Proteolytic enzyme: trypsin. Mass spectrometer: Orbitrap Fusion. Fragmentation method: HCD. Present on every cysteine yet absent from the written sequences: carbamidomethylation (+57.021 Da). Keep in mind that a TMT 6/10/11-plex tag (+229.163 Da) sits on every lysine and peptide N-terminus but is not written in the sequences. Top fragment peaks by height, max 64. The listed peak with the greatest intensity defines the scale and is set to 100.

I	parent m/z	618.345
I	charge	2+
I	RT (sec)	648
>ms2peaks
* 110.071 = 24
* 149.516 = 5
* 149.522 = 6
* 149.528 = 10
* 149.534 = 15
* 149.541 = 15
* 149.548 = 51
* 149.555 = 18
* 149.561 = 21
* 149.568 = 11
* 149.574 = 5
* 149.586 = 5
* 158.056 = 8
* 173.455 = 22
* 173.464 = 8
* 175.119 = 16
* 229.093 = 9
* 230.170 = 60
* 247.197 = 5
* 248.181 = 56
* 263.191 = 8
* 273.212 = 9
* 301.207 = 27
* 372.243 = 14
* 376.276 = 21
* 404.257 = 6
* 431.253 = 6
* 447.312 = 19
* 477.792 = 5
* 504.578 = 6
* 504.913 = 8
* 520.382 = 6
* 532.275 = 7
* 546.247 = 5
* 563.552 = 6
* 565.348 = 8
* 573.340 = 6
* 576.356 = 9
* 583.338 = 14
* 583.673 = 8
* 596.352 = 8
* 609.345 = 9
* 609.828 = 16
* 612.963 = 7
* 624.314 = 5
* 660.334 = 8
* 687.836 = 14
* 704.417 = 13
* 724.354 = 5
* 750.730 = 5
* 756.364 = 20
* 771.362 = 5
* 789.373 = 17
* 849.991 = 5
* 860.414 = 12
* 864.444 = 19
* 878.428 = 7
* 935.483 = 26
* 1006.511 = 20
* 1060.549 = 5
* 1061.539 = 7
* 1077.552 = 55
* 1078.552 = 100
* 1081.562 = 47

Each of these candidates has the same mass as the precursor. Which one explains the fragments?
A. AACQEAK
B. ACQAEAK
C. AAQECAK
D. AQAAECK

A, sequence AACQEAK. Tally of matched b and y ions: 12 for A, 8 for B, 8 for C and 4 for D.

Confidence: very high
Peak labels:
m/z 230.170: intact tag
m/z 273.212: a1+
m/z 301.207: b1+
m/z 372.243: b2+
m/z 376.276: y1+
m/z 447.312: y2+
m/z 532.275: b3+
m/z 576.356: y3+
m/z 609.345: p-H2O++
m/z 609.828: p-NH3++
m/z 660.334: b4+
m/z 704.417: y4+
m/z 771.362: b5-H2O+
m/z 789.373: b5+
m/z 860.414: b6+
m/z 864.444: y5+
m/z 935.483: y6+